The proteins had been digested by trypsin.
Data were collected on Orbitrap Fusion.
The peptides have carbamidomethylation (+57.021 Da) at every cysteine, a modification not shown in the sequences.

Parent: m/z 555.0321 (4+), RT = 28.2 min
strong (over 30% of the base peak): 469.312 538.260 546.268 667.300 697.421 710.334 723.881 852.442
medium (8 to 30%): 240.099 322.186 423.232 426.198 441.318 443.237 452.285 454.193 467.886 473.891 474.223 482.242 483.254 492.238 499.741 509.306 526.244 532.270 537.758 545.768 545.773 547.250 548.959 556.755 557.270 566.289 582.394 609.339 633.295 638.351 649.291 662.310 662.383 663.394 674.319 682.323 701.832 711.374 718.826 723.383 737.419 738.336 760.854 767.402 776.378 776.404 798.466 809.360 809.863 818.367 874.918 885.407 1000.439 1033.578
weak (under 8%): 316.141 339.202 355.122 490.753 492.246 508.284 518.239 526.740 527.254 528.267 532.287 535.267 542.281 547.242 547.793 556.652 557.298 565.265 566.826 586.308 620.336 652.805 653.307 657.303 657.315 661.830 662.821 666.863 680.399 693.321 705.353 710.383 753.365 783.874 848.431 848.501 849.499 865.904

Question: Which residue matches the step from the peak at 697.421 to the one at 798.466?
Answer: Observed difference: 101.045. Matching residue: threonine (T). Residue mass: 101.048.

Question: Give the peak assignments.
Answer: y2 +FR 322.186 | y3 +T 423.232 | y4 +D 538.260 | y5 +E 667.300 | y6 +A 738.336 | y7 +F 885.407 | y8 +D 1000.439 | y10^2+ +HK 633.295 | y12^2+ +PG 710.334 | y12^3+ 473.891 | y13^2+ +T 760.854 | y14^2+ +D 818.367 | y15^2+ +L 874.918 | b4 469.312 | b5 +L 582.394 | b6 +D 697.421 | b7 +T 798.466 | b12^2+ 666.863 | y5-H2O 649.291 | y11-H2O^2+ 652.805 | y14-H2O^2+ 809.360 | y14-NH3^2+ 809.863 | y15-H2O^2+ 865.904 | b3-NH3 339.202 | b4-NH3 452.285 | b6-NH3 680.399 | b14-NH3^2+ 767.402 | a4 441.318 | int(PGHKDF) 682.323 | y12^3+ M+1 474.223 | y11-H2O^2+ M+1 653.307

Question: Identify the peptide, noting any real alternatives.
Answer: KINILDTPGHKDFAEDTFR
Reliability: fairly high, 90%

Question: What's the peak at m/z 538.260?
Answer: m/z 538.260, ion y4, the last 4 residues (DTFR), charge 1+.